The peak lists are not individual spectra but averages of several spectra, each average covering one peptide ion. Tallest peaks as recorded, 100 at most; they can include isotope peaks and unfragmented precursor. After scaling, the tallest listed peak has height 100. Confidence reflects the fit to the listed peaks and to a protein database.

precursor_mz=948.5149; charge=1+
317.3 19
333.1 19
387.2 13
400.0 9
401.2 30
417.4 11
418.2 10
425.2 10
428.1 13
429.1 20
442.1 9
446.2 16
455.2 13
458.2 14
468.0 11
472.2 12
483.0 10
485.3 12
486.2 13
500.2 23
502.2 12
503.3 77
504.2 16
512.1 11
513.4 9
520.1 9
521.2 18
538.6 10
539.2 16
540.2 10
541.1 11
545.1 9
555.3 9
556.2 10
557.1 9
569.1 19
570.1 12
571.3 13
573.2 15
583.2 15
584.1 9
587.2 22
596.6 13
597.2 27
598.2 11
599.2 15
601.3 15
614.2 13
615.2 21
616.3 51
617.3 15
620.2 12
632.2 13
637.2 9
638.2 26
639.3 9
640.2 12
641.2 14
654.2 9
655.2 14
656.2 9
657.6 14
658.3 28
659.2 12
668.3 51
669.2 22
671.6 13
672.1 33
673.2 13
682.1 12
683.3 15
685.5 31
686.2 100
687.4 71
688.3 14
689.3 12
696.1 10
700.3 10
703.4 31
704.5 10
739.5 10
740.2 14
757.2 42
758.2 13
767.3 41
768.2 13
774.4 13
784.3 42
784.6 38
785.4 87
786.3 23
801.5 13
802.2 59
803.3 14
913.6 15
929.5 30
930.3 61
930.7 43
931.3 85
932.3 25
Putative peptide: FNAIGEAVK (very strong, 99%)
Elemental formula: C43H69N11O13
Theoretical neutral mass: 947.5076 Da
Explained intensity: 16%
Bond coverage: 3 of 8
Protein: Protein YdgH (ydgH, P76177)
Protein positions: 46-54
Residues whose order the peaks leave open: N2-A3, I4-A7, V8-K9
Marked peaks: y6 = 616.3; y8 = 801.5; b7 = 703.4; b8-NH3 = 785.4; a8 = 774.4; b4 or y4 = 446.2; b5-H2O or y5-H2O = 485.3; y5 or b5 = 503.3; y6 13C = 617.3; b7 13C = 704.5; b8-NH3 13C = 786.3

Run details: The sample was prepared from Escherichia coli. The data were collected using CID fragmentation. Low-resolution MS/MS; allow 0.5 m/z on fragment masses.